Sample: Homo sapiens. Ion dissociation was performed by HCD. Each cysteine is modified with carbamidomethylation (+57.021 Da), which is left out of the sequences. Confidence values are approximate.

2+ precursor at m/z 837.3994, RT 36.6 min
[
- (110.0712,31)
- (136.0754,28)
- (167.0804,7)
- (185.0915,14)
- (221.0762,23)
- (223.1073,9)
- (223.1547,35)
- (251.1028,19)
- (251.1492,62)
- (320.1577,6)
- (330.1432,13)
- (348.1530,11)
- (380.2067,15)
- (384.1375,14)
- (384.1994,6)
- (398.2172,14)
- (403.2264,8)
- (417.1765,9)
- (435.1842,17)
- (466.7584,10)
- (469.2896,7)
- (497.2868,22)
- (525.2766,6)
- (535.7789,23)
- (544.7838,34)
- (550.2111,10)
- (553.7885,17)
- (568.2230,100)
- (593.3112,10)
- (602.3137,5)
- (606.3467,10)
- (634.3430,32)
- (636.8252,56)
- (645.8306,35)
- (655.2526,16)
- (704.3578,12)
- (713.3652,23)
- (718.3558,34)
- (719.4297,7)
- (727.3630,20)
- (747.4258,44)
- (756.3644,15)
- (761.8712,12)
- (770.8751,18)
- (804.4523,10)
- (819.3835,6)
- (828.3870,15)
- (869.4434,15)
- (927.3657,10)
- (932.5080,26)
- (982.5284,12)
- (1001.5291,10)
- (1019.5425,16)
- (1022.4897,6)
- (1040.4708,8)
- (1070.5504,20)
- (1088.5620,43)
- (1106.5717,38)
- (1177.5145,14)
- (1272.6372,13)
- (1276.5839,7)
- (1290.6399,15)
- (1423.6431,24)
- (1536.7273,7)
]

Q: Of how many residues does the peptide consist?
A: 15 residues.

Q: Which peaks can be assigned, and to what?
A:
110.0712 → Imm-H
136.0754 → Imm-Y
167.0804 → internal-SP-H2O
185.0915 → internal-SP
221.0762 → y2
223.1073 → internal-SY-CO
223.1547 → a2
251.1028 → internal-SY
251.1492 → b2
330.1432 → internal-PSY-H2O
348.1530 → internal-PSY
380.2067 → b3-H2O
384.1375 → y3
384.1994 → internal-FVH
398.2172 → b3
435.1842 → internal-SPSY
466.7584 → b8²⁺
469.2896 → a4
497.2868 → b4
544.7838 → b10-H2O²⁺
550.2111 → y5-H2O
553.7885 → b10²⁺
568.2230 → y5
593.3112 → b11-H2O²⁺
602.3137 → b11²⁺
606.3467 → a5
634.3430 → b5
636.8252 → b12-H2O²⁺
645.8306 → b12²⁺
655.2526 → y6
718.3558 → b13-H2O²⁺
719.4297 → a6
727.3630 → b13²⁺
747.4258 → b6
761.8712 → b14-H2O²⁺
770.8751 → b14²⁺
804.4523 → b7
828.3870 → precursor-H2O²⁺
927.3657 → y9
932.5080 → b8
1001.5291 → b9-H2O
1019.5425 → b9
1088.5620 → b10-H2O
1106.5717 → b10
1177.5145 → y11
1272.6372 → b12-H2O
1276.5839 → y12
1290.6399 → b12
1423.6431 → y13
1536.7273 → y14

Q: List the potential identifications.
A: HLFVHIGQSSPSYSD [confident, 99%]

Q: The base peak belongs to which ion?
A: The peak at m/z 568.2230 belongs to y5, i.e. the last 5 residues (PSYSD), charge 1+.

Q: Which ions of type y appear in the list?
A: y2, y3, y5, y6, y9, y11, y12, y13 and y14.